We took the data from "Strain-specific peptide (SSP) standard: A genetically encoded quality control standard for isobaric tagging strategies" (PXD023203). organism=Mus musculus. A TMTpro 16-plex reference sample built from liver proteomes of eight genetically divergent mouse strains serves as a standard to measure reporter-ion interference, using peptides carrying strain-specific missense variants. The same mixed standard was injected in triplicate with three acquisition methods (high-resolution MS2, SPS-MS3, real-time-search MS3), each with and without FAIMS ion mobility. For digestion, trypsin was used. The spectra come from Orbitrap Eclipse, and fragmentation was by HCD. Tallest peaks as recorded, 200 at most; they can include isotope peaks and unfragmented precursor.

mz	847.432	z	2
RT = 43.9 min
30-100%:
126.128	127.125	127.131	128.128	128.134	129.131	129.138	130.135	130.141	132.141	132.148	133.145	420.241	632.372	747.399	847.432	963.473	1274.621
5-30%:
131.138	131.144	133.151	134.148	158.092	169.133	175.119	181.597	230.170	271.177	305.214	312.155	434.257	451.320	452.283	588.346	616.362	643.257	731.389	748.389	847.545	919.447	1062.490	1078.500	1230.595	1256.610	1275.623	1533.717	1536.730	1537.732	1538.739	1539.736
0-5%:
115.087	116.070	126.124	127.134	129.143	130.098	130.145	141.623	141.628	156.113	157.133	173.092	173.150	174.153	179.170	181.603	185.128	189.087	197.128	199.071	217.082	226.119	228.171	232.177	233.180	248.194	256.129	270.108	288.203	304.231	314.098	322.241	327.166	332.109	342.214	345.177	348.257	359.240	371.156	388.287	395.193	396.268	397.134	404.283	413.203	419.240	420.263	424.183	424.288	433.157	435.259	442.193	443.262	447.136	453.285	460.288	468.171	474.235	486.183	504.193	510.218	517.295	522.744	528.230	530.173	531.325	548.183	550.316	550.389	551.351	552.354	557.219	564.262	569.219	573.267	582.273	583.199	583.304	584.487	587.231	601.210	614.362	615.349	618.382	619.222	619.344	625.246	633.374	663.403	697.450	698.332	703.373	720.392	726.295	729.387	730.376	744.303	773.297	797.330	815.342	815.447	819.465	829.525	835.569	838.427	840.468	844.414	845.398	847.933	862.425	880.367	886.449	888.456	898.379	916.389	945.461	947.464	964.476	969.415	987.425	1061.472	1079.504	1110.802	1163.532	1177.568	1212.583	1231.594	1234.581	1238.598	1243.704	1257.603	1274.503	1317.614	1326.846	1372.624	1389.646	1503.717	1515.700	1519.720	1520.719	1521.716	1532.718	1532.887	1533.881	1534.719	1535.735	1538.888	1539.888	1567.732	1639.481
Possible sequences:
1. (+304.21)-DPVDTDDTATALR, high, 99%
Formula: C64[13C]7H117N17[15N]2O28
Theoretical neutral mass: 1692.8491 Da
Matched intensity: 78%
Source protein: Peroxisomal coenzyme A diphosphatase NUDT7 (Nudt7, Q99P30)
Protein's organism: Mus musculus
Observed mass: 1692.849 Da
Annotated peaks: 1274.621 y12 | 420.241 b1 | 127.131 tag reporter | 632.372 y6 | 130.135 tag reporter | 129.138 tag reporter | 847.432 parent^2 | 128.128 tag reporter | 127.125 tag reporter | 129.131 tag reporter | 963.473 y9 | 126.128 tag reporter | 133.145 tag reporter | 747.399 y7 | 128.134 tag reporter | 132.148 tag reporter | 130.141 tag reporter | 132.141 tag reporter | 175.119 y1 | 131.144 tag reporter | 133.151 tag reporter | 131.138 tag reporter | 134.148 tag reporter | 731.389 b4 | 616.362 b3 | 1256.610 y12-H2O | 312.155 PVD internal | 1275.623 y12 isotope | 305.214 tag ion | 1078.500 y10 | 643.257 PVDTDD internal | 271.177 y2-NH3 | 169.133 PV-CO internal | 1062.490 b7 | 158.092 y1-NH3 | 528.230 PVDTD internal | 359.240 y3 | 531.325 y5 | 413.203 PVDT internal | 288.203 y2 | 862.425 y8 | 332.109 DTD internal | 730.376 y7-NH3 | 517.295 b2 | 314.098 DTD-H2O internal | 614.362 y6-H2O | 633.374 y6 isotope | 157.133 AL-CO internal | 197.128 PV internal | 964.476 y9 isotope | 217.082 DT internal | 460.288 y4 | 1257.603 y12-H2O isotope | 945.461 y9-H2O | 447.136 DTDD internal | 845.398 y8-NH3 | 443.262 y4-NH3 | 729.387 y7-H2O | 947.464 b6 | 173.092 TA internal | 847.933 parent^2 isotope | 1061.472 y10-NH3 | 345.177 TATA internal | 1163.532 b8 | 433.157 TDDT internal | 342.214 y3-NH3 | 189.087 DT-CO internal | 615.349 y6-NH3 | 1234.581 b9 | 1177.568 y11 | 838.427 parent-H2O^2 | 1079.504 y10 isotope | 844.414 y8-H2O | 185.128 AL internal | 1317.614 b10-H2O | 199.071 DT-H2O internal | 129.143 tag reporter | 126.124 tag reporter | 127.134 tag reporter | 130.145 tag reporter